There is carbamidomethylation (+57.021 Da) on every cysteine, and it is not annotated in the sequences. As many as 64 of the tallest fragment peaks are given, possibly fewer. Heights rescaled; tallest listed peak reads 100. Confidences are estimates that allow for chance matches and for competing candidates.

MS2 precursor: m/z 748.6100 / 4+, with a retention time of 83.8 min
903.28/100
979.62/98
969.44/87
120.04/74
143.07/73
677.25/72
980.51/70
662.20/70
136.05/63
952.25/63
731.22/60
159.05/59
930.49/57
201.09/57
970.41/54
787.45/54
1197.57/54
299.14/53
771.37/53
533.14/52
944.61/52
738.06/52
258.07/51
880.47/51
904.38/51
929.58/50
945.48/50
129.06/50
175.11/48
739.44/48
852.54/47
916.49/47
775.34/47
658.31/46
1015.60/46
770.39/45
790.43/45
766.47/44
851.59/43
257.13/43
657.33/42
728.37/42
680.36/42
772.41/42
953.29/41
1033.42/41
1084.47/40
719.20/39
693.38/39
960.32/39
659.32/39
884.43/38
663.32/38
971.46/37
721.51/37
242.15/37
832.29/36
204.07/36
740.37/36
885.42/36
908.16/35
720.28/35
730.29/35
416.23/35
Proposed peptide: unknown

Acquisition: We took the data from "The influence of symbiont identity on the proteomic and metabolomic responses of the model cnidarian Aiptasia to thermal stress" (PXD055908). The sample material stems from Exaiptasia diaphana. The study asks how the identity of the dinoflagellate symbiont (native Breviolum minutum versus non-native Symbiodinium microadriaticum or Durusdinium trenchii) shapes the host proteome and metabolome response of the anemone Aiptasia to heat stress. Inoculated anemones were kept at control temperature or ramped to 32 °C, with 5 replicate jars per symbiont and temperature, and the host fraction was analysed. Protease: trypsin. The measurements used Orbitrap Fusion Lumos as the mass spectrometer and HCD for fragmentation. Fragments were measured at unit resolution, so match them within 0.5 m/z.